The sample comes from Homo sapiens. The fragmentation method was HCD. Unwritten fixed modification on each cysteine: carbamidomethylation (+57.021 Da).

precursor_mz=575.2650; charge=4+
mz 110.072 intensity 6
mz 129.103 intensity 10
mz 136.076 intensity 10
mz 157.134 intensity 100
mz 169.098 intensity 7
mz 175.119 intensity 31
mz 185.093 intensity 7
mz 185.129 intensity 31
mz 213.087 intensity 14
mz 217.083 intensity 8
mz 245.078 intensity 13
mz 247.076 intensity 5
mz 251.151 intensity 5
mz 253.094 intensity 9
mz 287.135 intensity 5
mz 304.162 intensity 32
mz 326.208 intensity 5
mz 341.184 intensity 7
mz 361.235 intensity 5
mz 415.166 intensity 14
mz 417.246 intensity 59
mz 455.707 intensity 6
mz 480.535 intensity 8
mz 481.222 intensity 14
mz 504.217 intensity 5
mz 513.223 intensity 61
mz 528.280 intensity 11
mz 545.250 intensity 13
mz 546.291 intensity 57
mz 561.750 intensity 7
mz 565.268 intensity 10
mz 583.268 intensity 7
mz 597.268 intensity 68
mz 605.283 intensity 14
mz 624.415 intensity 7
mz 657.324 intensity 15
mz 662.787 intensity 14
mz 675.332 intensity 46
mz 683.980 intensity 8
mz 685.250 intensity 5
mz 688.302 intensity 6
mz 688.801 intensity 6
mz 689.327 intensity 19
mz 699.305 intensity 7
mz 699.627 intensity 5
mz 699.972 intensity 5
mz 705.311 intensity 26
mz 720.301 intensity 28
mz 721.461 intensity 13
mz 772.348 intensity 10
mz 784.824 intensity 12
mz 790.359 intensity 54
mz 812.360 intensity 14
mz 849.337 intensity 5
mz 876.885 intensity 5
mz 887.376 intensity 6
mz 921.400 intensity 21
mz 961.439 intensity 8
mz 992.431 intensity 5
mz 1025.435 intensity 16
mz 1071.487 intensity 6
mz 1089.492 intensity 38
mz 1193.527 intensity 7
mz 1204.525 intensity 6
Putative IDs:
* ALPDKGDLM[+15.9949]HDPAMDEELER - 99%
Calculated mass: 2297.0304 Da; Share of listed intensity explained: 66%; Cleavages seen: 12 of 19; Neutral mass: 2297.031 Da
Ion assignments:
y(1)	175.119
y(2)	304.162
y(3)	417.246
y(4)	546.291
y(5)	675.332
y(6)	790.359
y(7)	921.400
y(8)	992.431
y(9)	1089.492
y(9)++	545.250
y(10)	1204.525
y(15)++	887.376
y(18)+++	705.311
b(2)	185.129
b(11)++	605.283
b(13)++	689.327
b(15)++	812.360
b(16)++	876.885
y(2)-NH3	287.135
y(4)-H2O	528.280
y(5)-H2O	657.324
y(6)-H2O	772.348
y(9)-H2O	1071.487
a(2)	157.134
int PA	169.098
int PD-CO	185.093
int PD	213.087
int DE-CO	217.083
int DE	245.078
int MD	247.076
int HD	253.094
int PDK	341.184
int DPAM	415.166
immonium H	110.072